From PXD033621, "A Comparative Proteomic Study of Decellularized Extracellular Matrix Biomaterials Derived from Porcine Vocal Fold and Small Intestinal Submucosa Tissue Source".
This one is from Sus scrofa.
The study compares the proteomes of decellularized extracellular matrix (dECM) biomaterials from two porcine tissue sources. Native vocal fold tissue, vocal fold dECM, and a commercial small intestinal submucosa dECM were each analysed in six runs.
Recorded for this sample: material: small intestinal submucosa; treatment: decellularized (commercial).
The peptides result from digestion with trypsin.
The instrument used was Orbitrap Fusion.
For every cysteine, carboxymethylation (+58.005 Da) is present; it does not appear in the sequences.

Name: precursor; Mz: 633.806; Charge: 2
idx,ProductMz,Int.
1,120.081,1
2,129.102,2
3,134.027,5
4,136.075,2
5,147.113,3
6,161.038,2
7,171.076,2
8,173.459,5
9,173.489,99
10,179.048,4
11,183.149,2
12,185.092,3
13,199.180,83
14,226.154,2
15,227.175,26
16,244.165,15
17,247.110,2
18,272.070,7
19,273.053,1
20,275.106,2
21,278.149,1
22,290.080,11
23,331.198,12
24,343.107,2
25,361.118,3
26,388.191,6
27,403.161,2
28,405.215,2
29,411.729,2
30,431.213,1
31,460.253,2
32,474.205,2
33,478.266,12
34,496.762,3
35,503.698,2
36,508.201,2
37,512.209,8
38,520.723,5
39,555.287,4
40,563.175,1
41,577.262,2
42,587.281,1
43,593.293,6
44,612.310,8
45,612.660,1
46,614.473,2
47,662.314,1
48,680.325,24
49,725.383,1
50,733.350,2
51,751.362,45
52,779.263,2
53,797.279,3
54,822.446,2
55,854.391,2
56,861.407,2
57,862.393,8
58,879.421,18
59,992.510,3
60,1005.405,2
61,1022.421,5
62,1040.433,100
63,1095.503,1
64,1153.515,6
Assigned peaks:
147.113	y1
244.165	y2
331.198	y3
478.266	y4
593.293	y5
680.325	y6
751.362	y7
879.421	y8
1040.433	y9
520.723	y9++
1153.515	y10
577.262	y10++
227.175	b2
388.191	b3
587.281	b5
129.102	y1-H2O
226.154	y2-H2O
460.253	y4-H2O
662.314	y6-H2O
733.350	y7-H2O
861.407	y8-H2O
862.393	y8-NH3
431.213	y8-H2O++
1022.421	y9-H2O
512.209	y9-NH3++
199.180	a2
185.092	int SP
247.110	int IC-CO
275.106	int IC
290.080	int CQ
361.118	int CQA
403.161	int ICQ
474.205	int ICQA
120.081	imm. F
First choice: LICQASDFSPK
Posterior probability: 0.99
Formula: C55H87N13O19S
Calculated monoisotopic mass: 1265.5962 Da
Backbone bonds with an ion: 10 of 10
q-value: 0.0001
Observed mass: 1265.597 Da
Residues whose order the peaks leave open: none